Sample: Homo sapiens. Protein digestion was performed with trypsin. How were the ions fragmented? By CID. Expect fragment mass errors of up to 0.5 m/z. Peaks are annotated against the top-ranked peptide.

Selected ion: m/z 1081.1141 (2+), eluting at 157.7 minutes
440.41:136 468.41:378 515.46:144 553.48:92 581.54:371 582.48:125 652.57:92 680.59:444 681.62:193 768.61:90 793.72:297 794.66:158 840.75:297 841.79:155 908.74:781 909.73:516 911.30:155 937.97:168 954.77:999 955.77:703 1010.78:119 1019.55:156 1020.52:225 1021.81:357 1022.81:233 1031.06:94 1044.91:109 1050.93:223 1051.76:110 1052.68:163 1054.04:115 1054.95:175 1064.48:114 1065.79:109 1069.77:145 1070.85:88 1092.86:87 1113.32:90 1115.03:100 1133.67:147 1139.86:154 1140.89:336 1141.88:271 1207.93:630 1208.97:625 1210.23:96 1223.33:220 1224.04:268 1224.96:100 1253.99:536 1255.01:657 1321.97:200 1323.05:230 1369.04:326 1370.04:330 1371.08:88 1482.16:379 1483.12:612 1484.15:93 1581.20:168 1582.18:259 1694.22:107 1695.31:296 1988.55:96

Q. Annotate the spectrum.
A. y4 515.46 | y7 +PVE 840.75 | y8 +N 954.77 | y9 +D 1069.77 | y10 +A 1140.89 | y11 +I 1253.99 | y12 +D 1369.04 | y13 +L 1482.16 | y14 +V 1581.20 | y15 +L 1694.22 | b1 +(+304.21)-Y 468.41 | b2 +L 581.54 | b3 +V 680.59 | b4 +L 793.72 | b5 +D 908.74 | b6 +I 1021.81 | b7 +A 1092.86 | b8 +D 1207.93 | b9 +N 1321.97 | y9-NH3 1052.68 | a1 440.41 | a2 553.48 | a3 652.57 | b2 13C 582.48 | b3 13C 681.62 | b4 13C 794.66 | y7 13C 841.79 | b5 13C 909.73 | y8 13C 955.77 | b6 13C 1022.81 | y9 13C 1070.85 | y10 13C 1141.88 | y12 13C 1370.04

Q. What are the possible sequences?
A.
* (+304.21)-YLVLDIADNPVENIIR: 0.99

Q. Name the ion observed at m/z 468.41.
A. The m/z 468.41 peak is b1, meaning the first residue (Y), charge 1+.

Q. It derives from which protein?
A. Serine/threonine/tyrosine-interacting protein (STYX, Q8WUJ0), residues 82 to 97.